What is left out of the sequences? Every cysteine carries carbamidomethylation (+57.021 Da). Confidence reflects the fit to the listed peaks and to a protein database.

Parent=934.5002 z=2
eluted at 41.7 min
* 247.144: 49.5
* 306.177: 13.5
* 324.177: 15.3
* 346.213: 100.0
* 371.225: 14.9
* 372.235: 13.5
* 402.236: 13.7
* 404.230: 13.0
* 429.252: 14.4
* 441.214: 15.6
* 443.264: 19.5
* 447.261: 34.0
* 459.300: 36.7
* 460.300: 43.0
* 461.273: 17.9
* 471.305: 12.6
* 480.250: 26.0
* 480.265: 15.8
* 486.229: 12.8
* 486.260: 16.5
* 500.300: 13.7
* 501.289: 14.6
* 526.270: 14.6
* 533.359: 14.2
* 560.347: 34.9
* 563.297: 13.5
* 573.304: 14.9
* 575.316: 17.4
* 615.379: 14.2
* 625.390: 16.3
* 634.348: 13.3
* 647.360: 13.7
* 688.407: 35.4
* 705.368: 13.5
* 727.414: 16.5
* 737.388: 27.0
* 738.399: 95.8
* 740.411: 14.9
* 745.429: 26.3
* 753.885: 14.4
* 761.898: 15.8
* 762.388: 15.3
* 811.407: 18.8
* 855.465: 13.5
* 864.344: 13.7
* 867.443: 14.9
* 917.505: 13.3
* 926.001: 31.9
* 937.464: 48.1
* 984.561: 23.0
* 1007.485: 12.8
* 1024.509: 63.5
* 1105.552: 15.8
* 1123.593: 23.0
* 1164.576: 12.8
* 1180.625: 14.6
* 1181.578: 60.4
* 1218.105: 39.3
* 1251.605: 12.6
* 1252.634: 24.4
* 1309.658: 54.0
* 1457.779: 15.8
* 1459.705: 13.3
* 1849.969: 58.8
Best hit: VFVLTGAGVSAESGLGTFR (confidence 0.99)
Modified residues: none | Calculated monoisotopic mass: 1866.9840 Da | Error: +1.0 ppm | Backbone bonds with an ion: 10 of 18 | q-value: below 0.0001 | From protein: NAD-dependent protein deacylase (cobB, Q9A2S6) | Species: Caulobacter vibrioides | Observed mass: 1866.986 Da | Order not shown by the fragments: V1-F2, G6-A7, A11-E12, S13-L15, G16-R19
What each peak is: {"b2": 247.144, "b3": 346.213, "b4": 459.300, "y4": 480.250, "b5": 560.347, "b7": 688.407, "y15(2+)": 705.368, "b8-18": 727.414, "y7": 737.388, "b8": 745.429, "y16(2+)": 761.898, "p-17(2+)": 926.001, "y9": 937.464, "b11-18": 984.561, "y10-17": 1007.485, "y10": 1024.509, "y11-18": 1105.552, "y11": 1123.593}

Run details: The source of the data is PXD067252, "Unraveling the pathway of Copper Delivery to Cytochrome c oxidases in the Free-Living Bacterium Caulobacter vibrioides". Species sampled: Caulobacter vibrioides NA1000. Sample details: strain: NA1000; material: whole cells. Proteins were digested with trypsin. Measurements were performed with timsTOF Pro as the instrument.